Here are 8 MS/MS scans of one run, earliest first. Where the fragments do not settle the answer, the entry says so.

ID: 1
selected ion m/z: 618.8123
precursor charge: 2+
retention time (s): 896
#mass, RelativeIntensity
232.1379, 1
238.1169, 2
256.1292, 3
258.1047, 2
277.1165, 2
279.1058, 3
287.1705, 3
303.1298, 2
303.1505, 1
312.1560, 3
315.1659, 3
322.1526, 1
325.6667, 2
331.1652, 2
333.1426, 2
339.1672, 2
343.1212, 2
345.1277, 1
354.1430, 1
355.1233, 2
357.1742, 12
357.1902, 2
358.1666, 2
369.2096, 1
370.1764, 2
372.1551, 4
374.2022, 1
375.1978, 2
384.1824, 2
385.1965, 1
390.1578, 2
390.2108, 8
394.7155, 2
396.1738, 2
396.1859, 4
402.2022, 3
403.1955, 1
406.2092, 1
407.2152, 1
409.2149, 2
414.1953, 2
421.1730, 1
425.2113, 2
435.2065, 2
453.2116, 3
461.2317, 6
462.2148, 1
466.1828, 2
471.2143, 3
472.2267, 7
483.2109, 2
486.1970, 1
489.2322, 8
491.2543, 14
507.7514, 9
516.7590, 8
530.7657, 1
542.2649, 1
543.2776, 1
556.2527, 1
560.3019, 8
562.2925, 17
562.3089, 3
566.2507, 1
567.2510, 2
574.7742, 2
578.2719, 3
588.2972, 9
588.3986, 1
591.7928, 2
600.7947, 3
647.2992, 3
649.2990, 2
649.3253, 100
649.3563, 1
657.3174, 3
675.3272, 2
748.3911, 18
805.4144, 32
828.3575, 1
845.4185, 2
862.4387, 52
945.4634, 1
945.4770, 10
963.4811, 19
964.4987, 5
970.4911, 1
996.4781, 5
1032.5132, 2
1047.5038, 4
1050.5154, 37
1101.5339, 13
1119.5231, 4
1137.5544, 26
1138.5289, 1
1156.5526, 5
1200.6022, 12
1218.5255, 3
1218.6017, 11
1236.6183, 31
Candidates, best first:
1) VSSTGGVSATGASR (99%)
Elemental formula: C48H85N17O21
Order not fixed by the main ion series: G11-R14
Peak identities: b3-H2O = 256.1292, internal-STGG = 303.1298, internal-TGGV = 315.1659, internal-SSTG = 333.1426, b4-H2O = 357.1742, y4 = 390.2108, b5-H2O = 414.1953, a6 = 461.2317, b6-H2O = 471.2143, b6 = 489.2322, y5 = 491.2543, y12-H2O++ = 516.7590, a7 = 560.3019, y6 = 562.2925, b7 = 588.2972, y7 = 649.3253, b8-H2O = 657.3174, b8 = 675.3272, y8 = 748.3911, y9 = 805.4144, y10-NH3 = 845.4185, y10 = 862.4387, y11-H2O = 945.4770, y11 = 963.4811, y12-H2O = 1032.5132, y12 = 1050.5154, y13-H2O = 1119.5231, y13 = 1137.5544, precursor = 1236.6183

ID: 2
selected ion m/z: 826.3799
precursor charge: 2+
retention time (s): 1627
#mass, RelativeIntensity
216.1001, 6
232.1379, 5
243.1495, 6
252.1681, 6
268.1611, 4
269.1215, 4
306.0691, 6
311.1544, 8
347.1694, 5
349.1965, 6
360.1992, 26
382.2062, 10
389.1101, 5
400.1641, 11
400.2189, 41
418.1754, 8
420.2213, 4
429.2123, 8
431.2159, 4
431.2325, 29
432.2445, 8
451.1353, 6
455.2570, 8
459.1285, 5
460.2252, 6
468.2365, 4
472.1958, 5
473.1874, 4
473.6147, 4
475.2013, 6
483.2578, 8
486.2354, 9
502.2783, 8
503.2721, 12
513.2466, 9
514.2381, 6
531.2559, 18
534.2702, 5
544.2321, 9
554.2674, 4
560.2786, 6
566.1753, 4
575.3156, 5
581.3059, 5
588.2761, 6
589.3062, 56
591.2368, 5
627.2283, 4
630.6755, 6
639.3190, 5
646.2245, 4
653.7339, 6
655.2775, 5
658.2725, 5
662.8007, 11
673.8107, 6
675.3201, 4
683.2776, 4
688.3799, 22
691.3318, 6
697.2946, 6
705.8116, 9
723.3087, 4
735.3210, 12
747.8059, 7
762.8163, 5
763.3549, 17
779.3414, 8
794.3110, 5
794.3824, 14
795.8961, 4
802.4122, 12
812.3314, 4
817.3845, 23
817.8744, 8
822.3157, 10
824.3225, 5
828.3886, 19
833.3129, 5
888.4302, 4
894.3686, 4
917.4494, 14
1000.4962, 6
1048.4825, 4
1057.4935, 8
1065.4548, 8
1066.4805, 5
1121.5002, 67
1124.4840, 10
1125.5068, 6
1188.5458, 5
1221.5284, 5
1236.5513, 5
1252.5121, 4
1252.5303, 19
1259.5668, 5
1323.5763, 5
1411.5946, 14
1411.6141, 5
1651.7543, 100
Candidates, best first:
1) GALSAMGM(+15.99)DNVSAAGAGR (99%)
Elemental formula: C64H110N22O25S2
Order not fixed by the main ion series: G1-L3, G15-A16, G17-R18
Peak identities: y2 = 232.1379, y4 = 360.1992, b5-H2O = 382.2062, b5 = 400.2189, y5 = 431.2325, y6 = 502.2783, b6-H2O = 513.2466, b6 = 531.2559, b7 = 588.2761, y7 = 589.3062, y15-CH4SO++ = 673.8107, y8 = 688.3799, y15-NH3++ = 697.2946, y15++ = 705.8116, b8 = 735.3210, precursor-CH4SO++ = 794.3824, y9 = 802.4122, precursor-H2O++ = 817.3845, precursor-NH3++ = 817.8744, y10 = 917.4494, y12 = 1121.5002, y13-CH4SO = 1188.5458, b13 = 1221.5284, y13 = 1252.5303, y14 = 1323.5763, precursor = 1651.7543

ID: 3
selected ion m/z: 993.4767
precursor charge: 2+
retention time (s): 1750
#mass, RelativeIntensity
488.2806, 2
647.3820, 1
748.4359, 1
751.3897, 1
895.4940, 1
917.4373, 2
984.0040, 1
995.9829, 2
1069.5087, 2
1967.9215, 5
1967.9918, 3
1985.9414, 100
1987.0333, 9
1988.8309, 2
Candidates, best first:
1) EETVERPLDQADDLAER (60%)
Peak identities: y4 = 488.2806, y8 = 917.4373, b9 = 1069.5087, precursor = 1985.9414

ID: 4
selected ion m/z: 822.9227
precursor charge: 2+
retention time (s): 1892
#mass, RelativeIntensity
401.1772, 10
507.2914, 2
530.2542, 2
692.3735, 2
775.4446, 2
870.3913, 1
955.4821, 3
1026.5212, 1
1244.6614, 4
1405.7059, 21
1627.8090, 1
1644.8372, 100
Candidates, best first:
1) REDPKEDLMTAIAR (60%)
Peak identities: b3 = 401.1772, y7 = 775.4446, b7 = 870.3913, y11 = 1244.6614, precursor = 1644.8372

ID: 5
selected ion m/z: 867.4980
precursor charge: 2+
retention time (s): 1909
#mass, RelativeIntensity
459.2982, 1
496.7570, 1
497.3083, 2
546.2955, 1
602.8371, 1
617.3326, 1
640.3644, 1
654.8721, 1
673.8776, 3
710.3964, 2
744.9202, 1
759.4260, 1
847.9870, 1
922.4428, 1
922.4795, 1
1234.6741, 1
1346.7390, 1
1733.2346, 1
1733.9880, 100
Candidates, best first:
1) ALVAAAPERGPELAAVAK (60%)
Peak identities: y5 = 459.2982, b6 = 497.3083, y13++ = 654.8721, b14++ = 673.8776, b14 = 1346.7390, precursor = 1733.9880

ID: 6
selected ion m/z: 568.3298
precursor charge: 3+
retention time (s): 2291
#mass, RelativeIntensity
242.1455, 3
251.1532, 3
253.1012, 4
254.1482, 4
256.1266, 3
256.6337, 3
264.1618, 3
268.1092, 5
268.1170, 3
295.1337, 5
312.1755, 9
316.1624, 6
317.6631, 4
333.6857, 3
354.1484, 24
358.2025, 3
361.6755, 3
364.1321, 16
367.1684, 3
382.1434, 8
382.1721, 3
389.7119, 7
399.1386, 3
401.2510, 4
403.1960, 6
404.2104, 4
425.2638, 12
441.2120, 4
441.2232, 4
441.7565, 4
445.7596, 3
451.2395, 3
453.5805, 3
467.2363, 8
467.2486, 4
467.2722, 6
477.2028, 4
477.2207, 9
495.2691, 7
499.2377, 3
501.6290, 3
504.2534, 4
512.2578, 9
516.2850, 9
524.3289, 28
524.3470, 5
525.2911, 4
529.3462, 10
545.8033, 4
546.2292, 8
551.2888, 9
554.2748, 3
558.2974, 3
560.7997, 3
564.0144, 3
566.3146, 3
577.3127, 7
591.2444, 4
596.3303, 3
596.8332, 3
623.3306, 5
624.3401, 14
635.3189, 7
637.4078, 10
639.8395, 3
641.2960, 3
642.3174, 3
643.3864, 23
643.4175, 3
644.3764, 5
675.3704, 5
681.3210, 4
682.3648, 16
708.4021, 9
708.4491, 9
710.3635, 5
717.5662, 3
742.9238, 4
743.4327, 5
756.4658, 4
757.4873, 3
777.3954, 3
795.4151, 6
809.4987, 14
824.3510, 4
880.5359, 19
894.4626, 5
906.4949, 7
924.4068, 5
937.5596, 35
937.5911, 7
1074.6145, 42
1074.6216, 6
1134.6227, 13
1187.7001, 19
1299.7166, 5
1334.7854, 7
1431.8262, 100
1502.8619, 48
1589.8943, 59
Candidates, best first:
1) LSAPFLHGATALVIHR (99%)
Elemental formula: C79H127N23O19
Order not fixed by the main ion series: H15-R16
Peak identities: b3-H2O = 254.1482, internal-SAP = 256.1266, y2 = 312.1755, internal-SAPF = 403.1960, y3 = 425.2638, internal-PFLH = 495.2691, b5 = 516.2850, y4 = 524.3289, internal-PFLHGA = 623.3306, y5 = 637.4078, y6 = 708.4491, y14-H2O++ = 742.9238, y7 = 809.4987, y8 = 880.5359, y9 = 937.5596, y10 = 1074.6145, y11 = 1187.7001, y12 = 1334.7854, y13 = 1431.8262, y14 = 1502.8619, y15 = 1589.8943

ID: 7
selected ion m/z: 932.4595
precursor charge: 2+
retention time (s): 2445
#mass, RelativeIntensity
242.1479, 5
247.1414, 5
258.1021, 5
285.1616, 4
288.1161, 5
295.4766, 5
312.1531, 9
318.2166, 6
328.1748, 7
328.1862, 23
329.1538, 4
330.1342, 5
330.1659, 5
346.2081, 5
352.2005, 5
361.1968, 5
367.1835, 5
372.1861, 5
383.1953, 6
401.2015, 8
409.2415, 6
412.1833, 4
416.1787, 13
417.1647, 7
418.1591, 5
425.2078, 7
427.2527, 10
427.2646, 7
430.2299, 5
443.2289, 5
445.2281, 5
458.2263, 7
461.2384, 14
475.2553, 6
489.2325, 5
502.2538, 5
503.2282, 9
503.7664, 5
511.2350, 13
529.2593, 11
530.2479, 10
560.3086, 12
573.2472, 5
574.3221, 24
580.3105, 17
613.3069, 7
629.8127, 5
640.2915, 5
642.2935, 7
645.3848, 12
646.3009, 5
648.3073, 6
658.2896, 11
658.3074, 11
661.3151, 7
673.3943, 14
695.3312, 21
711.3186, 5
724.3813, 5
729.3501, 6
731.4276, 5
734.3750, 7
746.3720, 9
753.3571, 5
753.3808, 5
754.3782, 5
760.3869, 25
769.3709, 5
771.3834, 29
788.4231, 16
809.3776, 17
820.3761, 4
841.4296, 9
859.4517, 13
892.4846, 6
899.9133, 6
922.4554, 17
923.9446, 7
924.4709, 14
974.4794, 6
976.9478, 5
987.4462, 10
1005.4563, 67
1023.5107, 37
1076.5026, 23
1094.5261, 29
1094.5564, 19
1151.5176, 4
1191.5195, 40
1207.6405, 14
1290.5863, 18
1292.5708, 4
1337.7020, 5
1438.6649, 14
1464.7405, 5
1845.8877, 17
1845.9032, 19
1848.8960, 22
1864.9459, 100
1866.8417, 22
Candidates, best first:
1) IDVVFVDAPC(+57.02)TGAGTWR (90%)
Elemental formula: C83H126N22O25S
Order not fixed by the main ion series: I1-V3, P9-T15, W16-R17
Peak identities: b3 = 328.1862, y2 = 361.1968, b4-H2O = 409.2415, b4 = 427.2527, internal-DVVF = 461.2384, y9++ = 503.2282, b5 = 574.3221, b6 = 673.3943, b7 = 788.4231, b8-H2O = 841.4296, b8 = 859.4517, precursor-NH3++ = 923.9446, y9-H2O = 987.4462, y9 = 1005.4563, y10 = 1076.5026, y11 = 1191.5195, y12 = 1290.5863
Looks chimeric with: ELSAEQIATLNDYLER (2+, m/z 932.96): b3 = 330.1659, b4 = 401.2015, b5 = 530.2479, y4 = 580.3105, b6 = 658.3074, y5 = 695.3312, b7 = 771.3834, y6 = 809.3776, y7 = 922.4554, y8 = 1023.5107

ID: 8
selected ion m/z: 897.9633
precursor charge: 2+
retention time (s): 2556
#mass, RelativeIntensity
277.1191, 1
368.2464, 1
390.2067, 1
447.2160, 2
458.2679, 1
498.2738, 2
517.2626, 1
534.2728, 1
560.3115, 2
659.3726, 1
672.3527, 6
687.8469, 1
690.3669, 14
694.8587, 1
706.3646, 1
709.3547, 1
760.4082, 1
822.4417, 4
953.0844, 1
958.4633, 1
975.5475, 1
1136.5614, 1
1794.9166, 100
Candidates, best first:
1) FEILGVYPADPFRDR (90%)
Elemental formula: C84H123N21O23
Order not fixed by the main ion series: F1-E2, L4-G5, P8-D10, P11-R15
Peak identities: b2 = 277.1191, b3 = 390.2067, b5 = 560.3115, b6 = 659.3726, y5-H2O = 672.3527, y5 = 690.3669, y12-NH3++ = 694.8587, b7 = 822.4417, y9 = 1136.5614, precursor = 1794.9166

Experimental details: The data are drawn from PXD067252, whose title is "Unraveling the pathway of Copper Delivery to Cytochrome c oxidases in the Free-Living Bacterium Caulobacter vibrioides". The sample under study is from Caulobacter vibrioides NA1000. Sample details: strain: NA1000; material: whole cells. Peptides were generated by digestion with trypsin. The peptides were measured on timsTOF Pro.